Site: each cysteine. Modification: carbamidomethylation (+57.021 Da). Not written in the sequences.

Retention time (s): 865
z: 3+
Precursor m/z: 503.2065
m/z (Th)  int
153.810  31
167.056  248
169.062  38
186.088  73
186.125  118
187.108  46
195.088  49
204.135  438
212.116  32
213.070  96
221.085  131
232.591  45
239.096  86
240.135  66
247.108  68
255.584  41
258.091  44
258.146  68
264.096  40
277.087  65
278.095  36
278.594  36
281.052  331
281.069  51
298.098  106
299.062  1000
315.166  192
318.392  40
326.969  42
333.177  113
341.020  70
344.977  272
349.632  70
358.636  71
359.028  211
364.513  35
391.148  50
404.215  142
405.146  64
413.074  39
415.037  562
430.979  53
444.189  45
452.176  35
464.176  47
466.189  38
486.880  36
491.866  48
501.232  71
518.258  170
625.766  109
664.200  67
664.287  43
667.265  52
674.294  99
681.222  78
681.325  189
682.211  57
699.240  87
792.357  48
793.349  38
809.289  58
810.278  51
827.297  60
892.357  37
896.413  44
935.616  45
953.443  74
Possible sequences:
1) CPCHGSQYNAEGK [firm, 99%]
Modifications: only the fixed ones; Chemical formula: C60H90N20O22S2; Calculated monoisotopic mass: 1506.5980 Da; Explained intensity: 34%; Cleavages seen: 10 of 12; Protein's organism: Chlamydomonas reinhardtii; Order not fixed by the main ion series: C3-H4, G12-K13
Marked peaks:
- y2-H2O, 186.125
- y2-NH3, 187.108
- y2, 204.135
- b2, 258.091
- b4²⁺, 278.095
- y3-H2O, 315.166
- y3, 333.177
- y4, 404.215
- b7-H2O²⁺, 405.146
- y5-NH3, 501.232
- y5, 518.258
- y11²⁺, 625.766
- y6-NH3, 664.287
- int(PCHGSQ), 667.265
- y12²⁺, 674.294
- b6-H2O, 681.222
- y6, 681.325
- b6, 699.240
- y7-NH3, 792.357
- b7-H2O, 809.289
- b7-NH3, 810.278
- b7, 827.297
- y8, 896.413
- y9, 953.443

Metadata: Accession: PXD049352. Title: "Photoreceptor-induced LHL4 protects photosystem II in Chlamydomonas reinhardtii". Species: Chlamydomonas reinhardtii. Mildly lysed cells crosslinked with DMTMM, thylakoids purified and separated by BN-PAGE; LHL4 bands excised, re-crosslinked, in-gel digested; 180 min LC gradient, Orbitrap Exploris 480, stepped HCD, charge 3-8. Proteins were subjected to digestion with trypsin. The instrument was Orbitrap Exploris 480.